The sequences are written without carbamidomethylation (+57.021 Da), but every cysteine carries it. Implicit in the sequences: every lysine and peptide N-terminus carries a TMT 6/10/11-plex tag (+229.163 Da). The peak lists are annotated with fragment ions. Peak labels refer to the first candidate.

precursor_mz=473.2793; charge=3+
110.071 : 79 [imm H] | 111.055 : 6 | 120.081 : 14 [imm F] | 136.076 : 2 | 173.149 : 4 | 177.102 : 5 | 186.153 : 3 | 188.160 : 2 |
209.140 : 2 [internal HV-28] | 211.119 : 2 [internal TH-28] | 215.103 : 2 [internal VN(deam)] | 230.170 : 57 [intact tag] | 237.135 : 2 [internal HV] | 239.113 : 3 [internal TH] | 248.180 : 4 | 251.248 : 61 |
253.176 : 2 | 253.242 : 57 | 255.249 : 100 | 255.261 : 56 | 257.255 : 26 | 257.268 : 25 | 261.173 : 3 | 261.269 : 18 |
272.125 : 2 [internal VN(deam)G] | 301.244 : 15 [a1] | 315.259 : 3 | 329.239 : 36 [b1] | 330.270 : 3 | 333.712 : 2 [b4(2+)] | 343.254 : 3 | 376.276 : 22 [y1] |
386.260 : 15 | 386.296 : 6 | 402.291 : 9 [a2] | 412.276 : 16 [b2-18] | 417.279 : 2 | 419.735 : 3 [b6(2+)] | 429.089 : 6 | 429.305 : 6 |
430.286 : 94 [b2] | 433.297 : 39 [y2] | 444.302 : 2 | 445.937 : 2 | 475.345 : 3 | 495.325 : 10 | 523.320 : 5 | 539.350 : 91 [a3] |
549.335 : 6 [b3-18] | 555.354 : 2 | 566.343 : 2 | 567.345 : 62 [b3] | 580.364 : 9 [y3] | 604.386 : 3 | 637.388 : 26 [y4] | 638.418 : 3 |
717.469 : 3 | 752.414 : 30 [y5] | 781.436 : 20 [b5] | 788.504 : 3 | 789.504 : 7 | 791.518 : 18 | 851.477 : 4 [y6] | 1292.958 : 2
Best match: VTHVN(deam)GFGK (near certain, 99%)
Formula: C59[13C]8H106N14[15N]2O17
Monoisotopic mass: 1416.8131 Da
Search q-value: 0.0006
Residues the ladder does not order: none

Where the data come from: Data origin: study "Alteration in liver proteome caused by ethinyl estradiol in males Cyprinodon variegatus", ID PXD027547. Organism: Cyprinodon variegatus. Sample details: run type: fraction series; material: liver; sex: male; TMT mix: 5 ethinyl estradiol 100 ng/L pools and 5 solvent control (DMSO) pools; time: 7 days exposure. The protease used was trypsin. Data were collected on LTQ Orbitrap Elite.